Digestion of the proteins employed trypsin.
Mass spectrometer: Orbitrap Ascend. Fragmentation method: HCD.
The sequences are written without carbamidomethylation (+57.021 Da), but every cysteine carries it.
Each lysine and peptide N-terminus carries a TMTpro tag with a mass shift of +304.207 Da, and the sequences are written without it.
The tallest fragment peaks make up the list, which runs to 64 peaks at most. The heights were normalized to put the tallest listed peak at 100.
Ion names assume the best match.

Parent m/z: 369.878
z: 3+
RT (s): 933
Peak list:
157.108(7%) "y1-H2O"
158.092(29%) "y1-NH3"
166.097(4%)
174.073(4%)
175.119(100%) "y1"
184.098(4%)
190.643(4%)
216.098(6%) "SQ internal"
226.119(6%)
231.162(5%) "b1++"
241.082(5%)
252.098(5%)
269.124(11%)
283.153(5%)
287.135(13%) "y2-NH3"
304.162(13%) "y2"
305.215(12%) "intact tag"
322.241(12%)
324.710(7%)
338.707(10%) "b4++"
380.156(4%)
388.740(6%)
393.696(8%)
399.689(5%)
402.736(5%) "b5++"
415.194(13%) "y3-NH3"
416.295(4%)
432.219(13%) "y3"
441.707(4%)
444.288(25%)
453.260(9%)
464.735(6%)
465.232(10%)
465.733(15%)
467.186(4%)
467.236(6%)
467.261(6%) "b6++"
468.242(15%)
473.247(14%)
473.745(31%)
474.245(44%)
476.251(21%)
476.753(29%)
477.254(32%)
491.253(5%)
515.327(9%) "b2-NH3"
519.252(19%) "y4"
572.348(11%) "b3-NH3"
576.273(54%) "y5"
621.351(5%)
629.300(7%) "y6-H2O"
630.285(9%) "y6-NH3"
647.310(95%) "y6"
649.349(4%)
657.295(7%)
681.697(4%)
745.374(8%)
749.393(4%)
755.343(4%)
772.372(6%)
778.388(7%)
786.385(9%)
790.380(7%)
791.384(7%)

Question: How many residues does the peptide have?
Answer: 7 amino acid residues.

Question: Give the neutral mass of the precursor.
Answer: The m/z less the proton mass (1.00728), all multiplied by 3, is 1106.612 Da.

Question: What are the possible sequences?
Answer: RAGSQER
Reliability: very high

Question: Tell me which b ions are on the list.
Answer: b1, b4, b5 and b6.